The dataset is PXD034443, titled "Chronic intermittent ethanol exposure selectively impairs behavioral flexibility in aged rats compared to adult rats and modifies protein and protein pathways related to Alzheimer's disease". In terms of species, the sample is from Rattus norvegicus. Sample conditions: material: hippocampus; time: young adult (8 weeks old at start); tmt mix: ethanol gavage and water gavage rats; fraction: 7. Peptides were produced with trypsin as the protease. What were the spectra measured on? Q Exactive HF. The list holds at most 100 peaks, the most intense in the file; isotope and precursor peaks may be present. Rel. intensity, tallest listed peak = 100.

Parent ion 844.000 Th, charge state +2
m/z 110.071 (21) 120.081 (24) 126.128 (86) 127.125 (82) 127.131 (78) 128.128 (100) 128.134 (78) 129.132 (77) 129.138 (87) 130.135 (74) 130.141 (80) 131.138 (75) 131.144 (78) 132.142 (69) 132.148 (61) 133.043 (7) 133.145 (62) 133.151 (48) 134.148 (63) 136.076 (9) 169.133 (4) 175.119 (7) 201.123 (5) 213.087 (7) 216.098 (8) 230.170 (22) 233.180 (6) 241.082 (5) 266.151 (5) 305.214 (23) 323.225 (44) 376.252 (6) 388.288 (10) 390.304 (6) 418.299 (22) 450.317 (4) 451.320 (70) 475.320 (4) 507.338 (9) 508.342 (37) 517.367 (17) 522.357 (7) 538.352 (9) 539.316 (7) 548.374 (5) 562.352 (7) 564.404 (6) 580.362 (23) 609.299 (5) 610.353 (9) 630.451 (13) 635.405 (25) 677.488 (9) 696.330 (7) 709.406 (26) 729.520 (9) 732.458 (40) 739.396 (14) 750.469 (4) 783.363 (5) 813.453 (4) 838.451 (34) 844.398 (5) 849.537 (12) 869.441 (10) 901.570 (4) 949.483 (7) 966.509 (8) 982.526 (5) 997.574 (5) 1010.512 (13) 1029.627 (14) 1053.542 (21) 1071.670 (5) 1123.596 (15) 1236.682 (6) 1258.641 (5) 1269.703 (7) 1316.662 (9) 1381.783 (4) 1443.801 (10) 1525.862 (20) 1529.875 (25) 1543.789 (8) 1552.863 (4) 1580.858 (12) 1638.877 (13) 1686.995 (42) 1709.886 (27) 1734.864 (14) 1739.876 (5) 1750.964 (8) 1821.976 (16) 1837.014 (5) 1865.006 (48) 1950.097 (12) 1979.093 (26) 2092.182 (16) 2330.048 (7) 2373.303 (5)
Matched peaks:
451.320: y1+ +K[TMTpro]
564.404: y2+ +L
677.488: y3+ +L
849.537: y5+ +GD
1269.703: y9+
418.299: b1+ +[TMTpro]-L
475.320: b2+ +G
1010.512: b7+
1123.596: b8+ +L
1236.682: b9+ +L
390.304: a1+
1686.995: p+
120.081: Imm-F
305.214: tag ion
126.128: reporter
127.125: reporter
127.131: reporter
128.128: reporter
128.134: reporter
129.132: reporter
129.138: reporter
130.135: reporter
130.141: reporter
131.138: reporter
131.144: reporter
132.142: reporter
132.148: reporter
133.145: reporter
133.151: reporter
134.148: reporter
Putative peptide: [TMTpro]-LGFTDGDLLK[TMTpro] (99%)
PTMs: a TMTpro tag on the N-terminus and a TMTpro tag on K10
Matched intensity: 63%
Bond coverage: 6 of 9
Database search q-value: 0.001
Source protein: Glutamate receptor 2 (Gria2, P19491)
Residues: 240-249
Termini: one end was not made by the enzyme